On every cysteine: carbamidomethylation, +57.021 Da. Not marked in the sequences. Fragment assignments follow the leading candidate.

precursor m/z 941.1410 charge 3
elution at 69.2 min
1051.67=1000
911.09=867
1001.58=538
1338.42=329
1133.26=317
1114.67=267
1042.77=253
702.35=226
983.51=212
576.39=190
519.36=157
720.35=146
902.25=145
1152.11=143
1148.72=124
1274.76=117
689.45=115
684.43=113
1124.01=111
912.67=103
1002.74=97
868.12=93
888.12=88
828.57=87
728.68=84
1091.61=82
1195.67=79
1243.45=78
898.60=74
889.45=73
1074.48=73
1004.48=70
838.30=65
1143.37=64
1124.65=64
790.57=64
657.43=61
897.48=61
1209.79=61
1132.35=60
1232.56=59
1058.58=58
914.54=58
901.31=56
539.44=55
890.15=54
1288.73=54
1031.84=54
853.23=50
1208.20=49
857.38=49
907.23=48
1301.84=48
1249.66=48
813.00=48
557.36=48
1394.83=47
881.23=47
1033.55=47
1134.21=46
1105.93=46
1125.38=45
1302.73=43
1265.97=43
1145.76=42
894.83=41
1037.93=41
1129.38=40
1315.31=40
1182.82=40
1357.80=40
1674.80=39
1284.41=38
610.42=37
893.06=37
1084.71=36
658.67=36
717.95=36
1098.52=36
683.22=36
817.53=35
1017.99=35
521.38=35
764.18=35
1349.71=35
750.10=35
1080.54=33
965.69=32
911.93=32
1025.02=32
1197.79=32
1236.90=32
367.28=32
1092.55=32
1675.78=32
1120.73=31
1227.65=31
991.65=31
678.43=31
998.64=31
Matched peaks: 519.36: y4, 557.36: b6, 576.39: y5, 689.45: y6, 702.35: b7-H2O, 720.35: b7, 790.57: y7, 813.00: y16 2+, 817.53: b8, 828.57: b17-H2O 2+, 911.09: y18 2+, 983.51: b10-H2O, 1001.58: b10, 1002.74: b10 iso1, 1042.77: y21-H2O 2+, 1051.67: y21 2+, 1091.61: y10, 1092.55: y10 iso1, 1114.67: b23-H2O 2+, 1124.01: b23 2+ or y22-H2O 2+, 1133.26: y22 2+, 1148.72: y11, 1152.11: b24 2+, 1182.82: y23 2+, 1197.79: b12, 1249.66: y12, 1274.76: y25 2+, 1288.73: b26 2+, 1338.42: b27 2+, 1357.80: b13
Best match: TTAPSVYPLAPVCGGTTGSS[+27.9949]VTLGCLVK, 0.80 / TTAPSVYPLAPVCGGTTGS[+27.9949]SVTLGCLVK, 0.05

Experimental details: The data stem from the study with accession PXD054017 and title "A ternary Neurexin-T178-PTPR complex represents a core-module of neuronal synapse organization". The study's record names Mus musculus and Rattus norvegicus. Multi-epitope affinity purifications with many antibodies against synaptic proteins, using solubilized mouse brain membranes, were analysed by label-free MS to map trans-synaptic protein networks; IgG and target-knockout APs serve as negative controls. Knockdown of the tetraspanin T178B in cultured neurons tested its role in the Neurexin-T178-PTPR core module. Recorded for this sample: material: brain membrane fraction; genotype: HA-CBLN1 knock-in; treatment: affinity purification with anti-HA-CBLN1; method: Orbitrap Elite, CID top10. Proteins were cut into peptides with trypsin. Expect fragment mass errors of up to 0.5 m/z.